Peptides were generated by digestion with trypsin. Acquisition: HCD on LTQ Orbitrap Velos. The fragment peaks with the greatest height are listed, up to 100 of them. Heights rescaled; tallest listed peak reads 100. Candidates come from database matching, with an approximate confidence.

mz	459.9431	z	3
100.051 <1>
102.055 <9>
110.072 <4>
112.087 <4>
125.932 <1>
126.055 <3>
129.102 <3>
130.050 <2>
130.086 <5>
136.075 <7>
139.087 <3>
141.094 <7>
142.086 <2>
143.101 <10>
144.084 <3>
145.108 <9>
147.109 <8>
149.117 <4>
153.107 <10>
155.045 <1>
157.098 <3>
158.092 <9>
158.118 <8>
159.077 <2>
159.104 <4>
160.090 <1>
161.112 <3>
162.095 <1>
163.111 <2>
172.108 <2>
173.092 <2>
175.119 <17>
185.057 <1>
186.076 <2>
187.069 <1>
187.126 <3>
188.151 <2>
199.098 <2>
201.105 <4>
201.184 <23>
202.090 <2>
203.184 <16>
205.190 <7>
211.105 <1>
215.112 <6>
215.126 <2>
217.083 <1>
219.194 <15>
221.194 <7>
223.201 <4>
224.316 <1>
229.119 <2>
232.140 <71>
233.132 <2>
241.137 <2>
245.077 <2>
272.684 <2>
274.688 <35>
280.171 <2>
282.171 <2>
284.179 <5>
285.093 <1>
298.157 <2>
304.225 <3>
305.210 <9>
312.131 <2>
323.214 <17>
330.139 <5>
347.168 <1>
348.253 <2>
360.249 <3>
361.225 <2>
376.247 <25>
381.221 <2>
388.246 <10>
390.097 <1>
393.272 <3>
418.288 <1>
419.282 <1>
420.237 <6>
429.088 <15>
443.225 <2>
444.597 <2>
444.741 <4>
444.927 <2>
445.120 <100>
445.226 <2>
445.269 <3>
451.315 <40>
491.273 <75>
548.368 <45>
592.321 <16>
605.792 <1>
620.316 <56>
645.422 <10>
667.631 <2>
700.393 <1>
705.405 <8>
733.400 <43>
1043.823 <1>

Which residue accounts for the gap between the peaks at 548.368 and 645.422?
The spacing of 97.054 matches proline (P), whose residue mass is 97.053.

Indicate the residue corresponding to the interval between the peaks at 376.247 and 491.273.
The interval measures 115.026 and matches aspartate (D), residue mass 115.027.

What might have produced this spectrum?
(itraq8)-ADELPPK(itraq8)
Assignment confidence: 0.98
Next best: none

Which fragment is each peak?
102.055 → E immonium
217.083 → int(DE-28)
245.077 → int(DE)
274.688 → y2(2+)
305.210 → intact tag
323.214 → y3(2+)
348.253 → a1
376.247 → b1
451.315 → y1
491.273 → b2
548.368 → y2
592.321 → a3
620.316 → b3
645.422 → y3
705.405 → a4
733.400 → b4